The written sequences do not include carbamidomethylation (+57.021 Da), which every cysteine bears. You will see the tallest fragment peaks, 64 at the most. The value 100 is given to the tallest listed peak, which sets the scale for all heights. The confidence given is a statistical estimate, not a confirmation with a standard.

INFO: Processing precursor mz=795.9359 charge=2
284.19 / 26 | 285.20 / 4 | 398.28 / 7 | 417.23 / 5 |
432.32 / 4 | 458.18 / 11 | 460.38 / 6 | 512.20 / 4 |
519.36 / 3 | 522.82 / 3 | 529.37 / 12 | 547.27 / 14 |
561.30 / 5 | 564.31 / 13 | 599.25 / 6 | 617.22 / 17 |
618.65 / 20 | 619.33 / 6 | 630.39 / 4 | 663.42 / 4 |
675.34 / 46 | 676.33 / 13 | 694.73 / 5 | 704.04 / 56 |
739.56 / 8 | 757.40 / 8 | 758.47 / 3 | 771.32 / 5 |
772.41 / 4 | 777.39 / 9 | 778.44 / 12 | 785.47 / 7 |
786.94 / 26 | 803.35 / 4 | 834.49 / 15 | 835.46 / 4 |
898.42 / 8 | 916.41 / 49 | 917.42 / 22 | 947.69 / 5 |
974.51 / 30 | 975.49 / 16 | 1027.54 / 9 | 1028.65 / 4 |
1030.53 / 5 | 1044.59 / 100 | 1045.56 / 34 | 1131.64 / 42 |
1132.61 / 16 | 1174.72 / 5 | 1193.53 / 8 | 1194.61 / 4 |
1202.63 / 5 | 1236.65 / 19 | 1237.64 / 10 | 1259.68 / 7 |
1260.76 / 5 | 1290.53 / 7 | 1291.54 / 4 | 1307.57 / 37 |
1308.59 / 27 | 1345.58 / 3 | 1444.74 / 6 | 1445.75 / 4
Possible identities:
1. LAFGASPLGNVFGNVK (confident, 99%)
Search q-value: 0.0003
Precursor neutral mass: 1589.857 Da
Order not shown by the fragments: L1-A2, P7-L8, G13-N14
Peak annotations:
* 417.23 = y4
* 564.31 = y5 +F
* 663.42 = y6 +V
* 777.39 = y7 +N
* 834.49 = y8 +G
* 1044.59 = y10 +PL
* 522.82 = y10^2
* 1131.64 = y11 +S
* 1202.63 = y12 +A
* 1259.68 = y13 +G
* 630.39 = y13^2
* 704.04 = y14^2 +F
* 460.38 = b5
* 547.27 = b6 +S
* 757.40 = b8 +PL
* 1027.54 = b11 +GNV
* 1174.72 = b12 +F
* 1345.58 = b14 +GN
* 1444.74 = b15 +V
* 529.37 = b6-18
* 432.32 = a5
* 519.36 = a6
* 786.94 = p-18^2
* 758.47 = b8 M+1
* 835.46 = y8 M+1
* 1028.65 = b11 M+1
* 1045.56 = y10 M+1
* 1132.61 = y11 M+1
* 1260.76 = y13 M+1
* 1445.75 = b15 M+1

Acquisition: Material from Ceratopteris richardii was analysed. Conditions of this sample: run type: fraction series; material: frond extract; extract: native extract, size exclusion chromatography. The proteins had been digested by trypsin. For these measurements the instrument was Orbitrap Fusion. The fragment scans are low resolution (about ±0.5 m/z).